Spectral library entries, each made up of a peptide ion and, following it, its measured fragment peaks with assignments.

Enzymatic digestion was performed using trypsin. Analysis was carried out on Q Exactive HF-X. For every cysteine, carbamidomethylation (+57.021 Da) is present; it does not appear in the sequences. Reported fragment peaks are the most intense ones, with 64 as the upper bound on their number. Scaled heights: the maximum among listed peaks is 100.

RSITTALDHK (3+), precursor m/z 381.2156
110.072 74 Imm-H
120.081 16
129.102 57 y1-H2O
130.086 20 y1-NH3
136.076 8
145.097 15 internal-TA-CO
147.113 29 y1
156.077 24
156.113 16
157.133 9
165.118 29
167.081 9
173.092 12 internal-TA
175.119 16
185.092 8
187.108 8
209.103 9
220.634 18 b4-H2O²⁺
225.098 12 internal-DH-CO
244.140 28 b2
248.156 12
253.093 30 internal-DH
256.645 10 y4²⁺
261.167 9
262.153 20
266.161 40 y2-H2O
271.104 11
271.157 12 b5-H2O²⁺
283.140 8
283.674 19
284.172 83 y2
292.163 9 y5²⁺
300.649 15
329.229 50 a3
332.648 35
347.099 13
357.224 100 b3
362.806 9
366.177 18 internal-LDH
369.208 8
389.250 18
399.198 31 y3
409.220 12
414.246 20
430.277 12 a4
437.214 11 internal-ALDH
440.261 67 b4-H2O
455.224 9
458.272 45 b4
494.271 16 y4-H2O
502.335 8
512.283 50 y4
515.293 13
531.324 13 a5
541.309 41 b5-H2O
550.264 8
559.319 36 b5
565.312 13 y5-H2O
583.320 51 y5
600.290 9
602.361 15 a6
630.356 23 b6
664.291 8
684.367 27 y6
Assignment confidence: 99%

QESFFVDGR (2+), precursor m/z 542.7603
101.071 13 a1
102.055 15 Imm-E
104.053 15
110.071 28
112.087 5 Imm-R-NH3
119.049 6
120.081 100 Imm-F
129.066 10
129.102 34
130.086 13
133.060 6
136.075 72
147.044 6
147.112 20
158.092 7 y1-NH3
175.118 27 y1
193.097 6
195.076 9
207.112 13 internal-SF-CO
212.102 24
213.086 7
216.097 4
219.112 7
219.149 6
230.113 13 a2
232.140 69 y2
235.107 5 internal-SF
240.097 16 b2-H2O
241.081 8 b2-NH3
246.180 7
258.107 5 b2
294.180 6
320.678 8
327.129 7 b3-H2O
328.112 5 b3-NH3
347.166 20 y3
393.248 6
402.245 11
406.693 6
415.699 36
422.238 5
429.176 6
431.684 5
446.234 21 y4
447.187 6
464.285 7
503.292 15
509.271 6
522.738 5
524.744 5
533.749 16 prec-H2O²⁺
563.353 6
588.257 5
589.821 6
593.303 40 y5
638.348 17
640.348 11
735.402 12
740.369 15 y6
827.402 39 y7
835.360 8 b7-H2O
862.362 4
863.460 6
956.441 6 y8
Assignment confidence: 90%